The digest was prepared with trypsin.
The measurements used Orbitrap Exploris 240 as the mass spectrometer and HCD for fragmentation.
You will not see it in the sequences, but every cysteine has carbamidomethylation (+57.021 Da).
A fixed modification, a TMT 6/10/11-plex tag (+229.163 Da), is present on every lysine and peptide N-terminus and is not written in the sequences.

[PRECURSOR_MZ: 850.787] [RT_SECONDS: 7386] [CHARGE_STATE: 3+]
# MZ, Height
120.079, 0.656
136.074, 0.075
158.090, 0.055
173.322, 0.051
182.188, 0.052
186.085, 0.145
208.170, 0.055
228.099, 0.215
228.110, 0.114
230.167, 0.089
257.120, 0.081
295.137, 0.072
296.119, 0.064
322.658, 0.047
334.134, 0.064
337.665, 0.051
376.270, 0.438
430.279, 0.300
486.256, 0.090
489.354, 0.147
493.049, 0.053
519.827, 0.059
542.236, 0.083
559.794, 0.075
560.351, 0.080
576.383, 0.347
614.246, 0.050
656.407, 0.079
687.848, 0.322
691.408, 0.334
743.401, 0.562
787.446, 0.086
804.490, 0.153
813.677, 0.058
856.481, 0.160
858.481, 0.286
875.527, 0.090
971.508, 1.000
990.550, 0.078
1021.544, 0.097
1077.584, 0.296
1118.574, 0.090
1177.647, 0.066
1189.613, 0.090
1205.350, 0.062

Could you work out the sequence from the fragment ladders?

Charge 3+ and m/z 850.787 put the neutral mass of the precursor at 2549.339 Da.

Starting from water plus a proton (19.018), the y series reads from the C-terminus:
y1 376.270: +357.252 = K(+229.16)
y2 489.354: +113.084 = L/I
y3 576.383: +87.029 = S
y4 691.408: +115.025 = D
y5 804.490: +113.082 = L/I
y6 875.527: +71.037 = A
y7 990.550: +115.023 = D
y8 1077.584: +87.034 = S
What is left from the last y ion to MH+: 1472.76 = a gap that this step does not resolve

Reading from the N-terminal end, the b series starts at a proton (1.007):
b2 430.279: +429.272 = a gap, perhaps L/I + S, or T + V, after taking off the terminal +229.16
b(n) 743.401: +313.122 = a gap that this step does not resolve
b(n) 856.481: +113.080 = L/I
b(n) 971.508: +115.027 = a mass that would fit D
b(n) 1118.574: +147.066 = F
b(n) 1189.613: +71.039 = A

Joining the ladders at b 1189.613 and y 1077.584: 284.16 = a gap, perhaps Q + R

Result: [gap 429.272][gap 313.122]L[gap 115.027]FA[gap 284.16]SDALDSLK, incomplete where a mass is shown. I and L are not distinguished.

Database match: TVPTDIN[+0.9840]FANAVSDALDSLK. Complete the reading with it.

429.272 Da is [+229.1629]-TV, whose residues add up to 429.279.
313.122 Da is PTD, whose residues add up to 313.127.
115.027 Da is N[+0.9840], whose residues add up to 115.027.
284.16 Da is NAV, whose residues add up to 284.148.
The peptide's calculated mass is 2549.363 Da.

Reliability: secure
What each peak is:
imm(F)	120.079
internal AN-CO	158.090
internal AN	186.085
whole tag	230.167
internal ANA	257.120
internal N[+0.9840]FA	334.134
y1	376.270
b2	430.279
y2	489.354
internal PTDIN[+0.9840]	542.236
y3	576.383
y4	691.408
b5	743.401
y5	804.490
b6	856.481
y6	875.527
b7	971.508
y7	990.550
y8	1077.584
b8	1118.574
b9	1189.613